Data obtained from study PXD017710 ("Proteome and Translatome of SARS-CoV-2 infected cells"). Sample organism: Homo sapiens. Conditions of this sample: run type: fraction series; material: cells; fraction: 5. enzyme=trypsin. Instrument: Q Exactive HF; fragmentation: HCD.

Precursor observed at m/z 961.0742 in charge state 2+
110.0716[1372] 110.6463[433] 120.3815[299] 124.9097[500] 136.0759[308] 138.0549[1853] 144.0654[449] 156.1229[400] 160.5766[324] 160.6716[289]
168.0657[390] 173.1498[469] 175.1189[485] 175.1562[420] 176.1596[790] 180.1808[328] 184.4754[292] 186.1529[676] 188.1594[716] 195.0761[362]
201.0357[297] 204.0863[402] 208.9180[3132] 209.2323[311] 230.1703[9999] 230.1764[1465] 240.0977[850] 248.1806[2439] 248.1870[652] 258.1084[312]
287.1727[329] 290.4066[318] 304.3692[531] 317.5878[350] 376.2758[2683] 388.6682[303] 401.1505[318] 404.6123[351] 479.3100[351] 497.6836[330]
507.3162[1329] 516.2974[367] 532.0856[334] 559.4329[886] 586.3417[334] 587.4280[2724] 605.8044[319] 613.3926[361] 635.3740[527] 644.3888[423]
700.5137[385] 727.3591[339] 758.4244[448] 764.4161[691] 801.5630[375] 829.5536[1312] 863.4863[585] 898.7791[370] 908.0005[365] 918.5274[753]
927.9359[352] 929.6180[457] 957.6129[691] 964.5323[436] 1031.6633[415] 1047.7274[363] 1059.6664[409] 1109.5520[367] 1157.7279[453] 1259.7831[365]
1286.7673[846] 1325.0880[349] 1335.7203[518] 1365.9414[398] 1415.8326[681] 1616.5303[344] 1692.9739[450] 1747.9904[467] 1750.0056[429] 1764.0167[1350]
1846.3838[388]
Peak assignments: y1 at 376.28 | y2 at 507.32 | y3 at 635.37 | y4 at 764.42 | y5 at 863.49 | y6 at 964.53 | b1 at 587.43 | b2 at 700.51 | b3 at 829.55 | b4 at 957.61 | b6 at 1157.73 | b7 at 1286.77 | a1 at 559.43 | a3 at 801.56 | a4 at 929.62 | cleaved tag at 230.17
Proposed peptide: (tmt)-K(tmt)LEQTVEQMK(tmt) (prob. 99%)
Chemical formula: C76[13C]12H152N17[15N]3O24S
Explained intensity: 40%
Bonds covered: 9 of 9
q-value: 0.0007
Source protein: Calcium-binding and coiled-coil domain-containing protein 2 (CALCOCO2, Q13137)
Position in protein: 281-290
Taxon: Homo sapiens
Measured neutral mass: 1920.134 Da
Order not shown by the fragments: none